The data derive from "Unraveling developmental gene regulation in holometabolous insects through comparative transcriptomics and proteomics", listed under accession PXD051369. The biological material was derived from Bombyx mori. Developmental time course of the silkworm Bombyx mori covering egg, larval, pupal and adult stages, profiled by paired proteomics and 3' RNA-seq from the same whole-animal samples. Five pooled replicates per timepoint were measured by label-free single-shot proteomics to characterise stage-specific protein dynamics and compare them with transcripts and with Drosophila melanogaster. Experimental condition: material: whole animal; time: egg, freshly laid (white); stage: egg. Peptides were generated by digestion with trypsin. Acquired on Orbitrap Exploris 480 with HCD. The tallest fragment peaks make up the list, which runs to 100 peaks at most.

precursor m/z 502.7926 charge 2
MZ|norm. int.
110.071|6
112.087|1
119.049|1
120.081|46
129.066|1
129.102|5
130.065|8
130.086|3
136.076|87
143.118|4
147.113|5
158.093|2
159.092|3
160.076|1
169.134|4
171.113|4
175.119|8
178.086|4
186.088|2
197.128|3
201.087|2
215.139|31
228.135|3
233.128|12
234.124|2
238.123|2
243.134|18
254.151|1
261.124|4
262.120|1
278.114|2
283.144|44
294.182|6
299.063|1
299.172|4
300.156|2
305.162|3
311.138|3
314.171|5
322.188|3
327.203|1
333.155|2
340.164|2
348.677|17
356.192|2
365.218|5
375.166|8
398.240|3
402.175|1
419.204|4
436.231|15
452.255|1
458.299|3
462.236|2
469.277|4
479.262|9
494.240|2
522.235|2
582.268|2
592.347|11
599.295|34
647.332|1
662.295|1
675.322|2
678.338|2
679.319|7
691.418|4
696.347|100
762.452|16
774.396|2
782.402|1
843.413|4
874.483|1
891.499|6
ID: LEAVINAFK
Estimated confidence: 99%
Also possible: none
Modified residues: none
Chemical formula: C47H77N11O13
Mass error: +0.4 ppm
Species: Bombyx mori
Neutral mass: 1003.571 Da
Ions assigned: F immonium (120.081), y1-H2O (129.102), y1-NH3 (130.086), y1 (147.113), a2 (215.139), b2 (243.134), y2 (294.182), INA internal (299.172), EAV internal (300.156), b3 (314.171), VIN internal (327.203), NAF internal (333.155), y3 (365.218), AVIN internal (398.240), y4-NH3 (462.236), y4 (479.262), y5 (592.347), y6 (691.418), y7 (762.452), y8 (891.499)
Likely interfering peptide: YFPYNFR (2+, m/z 503.74): y1 (175.119), b2 (311.138), y2 (322.188), y3 (436.231), y4 (599.295), y5 (696.347), y6 (843.413)